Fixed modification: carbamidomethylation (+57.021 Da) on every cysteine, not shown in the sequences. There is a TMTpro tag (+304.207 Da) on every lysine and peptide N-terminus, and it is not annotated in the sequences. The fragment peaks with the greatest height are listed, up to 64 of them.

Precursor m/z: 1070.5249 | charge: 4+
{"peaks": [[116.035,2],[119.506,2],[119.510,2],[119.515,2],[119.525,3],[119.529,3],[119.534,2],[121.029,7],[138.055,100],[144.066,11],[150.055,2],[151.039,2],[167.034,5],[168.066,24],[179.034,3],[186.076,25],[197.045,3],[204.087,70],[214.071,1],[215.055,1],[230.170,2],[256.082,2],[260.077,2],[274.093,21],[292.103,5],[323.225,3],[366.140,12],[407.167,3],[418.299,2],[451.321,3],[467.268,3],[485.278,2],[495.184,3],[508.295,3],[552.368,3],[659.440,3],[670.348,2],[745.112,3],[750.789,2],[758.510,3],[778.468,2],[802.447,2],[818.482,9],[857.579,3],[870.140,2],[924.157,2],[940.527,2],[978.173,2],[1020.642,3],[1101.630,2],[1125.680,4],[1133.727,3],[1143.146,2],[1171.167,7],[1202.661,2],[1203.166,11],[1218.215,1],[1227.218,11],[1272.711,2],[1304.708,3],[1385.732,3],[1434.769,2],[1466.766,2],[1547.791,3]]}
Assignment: LLQVVYLHSNNITK with an N-glycan of about 2029 Da, composition not settled
Match probability: 0.90
Not ruled out: none found
Precursor neutral mass: 4278.070 Da
Annotation: HexNAc fragment (138.06), HexNAc fragment (144.07), HexNAc-2H2O (168.07), HexNAc-H2O (186.08), HexNAc (204.09), HexHexNAc (366.14), b1+ (418.30), y1+ (451.32), y2+ (552.37), b3+ (659.44), Y0+++ (750.79), b4+ (758.51), Y1+++ (818.48), b5+ (857.58), b6+ (1020.64), Y0++ (1125.68), b7+ (1133.73), Y1++ (1227.22)

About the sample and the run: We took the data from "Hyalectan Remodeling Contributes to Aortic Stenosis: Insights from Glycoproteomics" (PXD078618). Taxonomy: Homo sapiens. Sample conditions: material: aortic valve leaflet; extract: guanidine HCl extract, glycopeptide enriched (HILIC-Z); multiplexed groups: control valve, noncalcified and calcified regions of diseased valve, pooled reference. enzyme=trypsin. Which instrument and fragmentation? Orbitrap Ascend and HCD.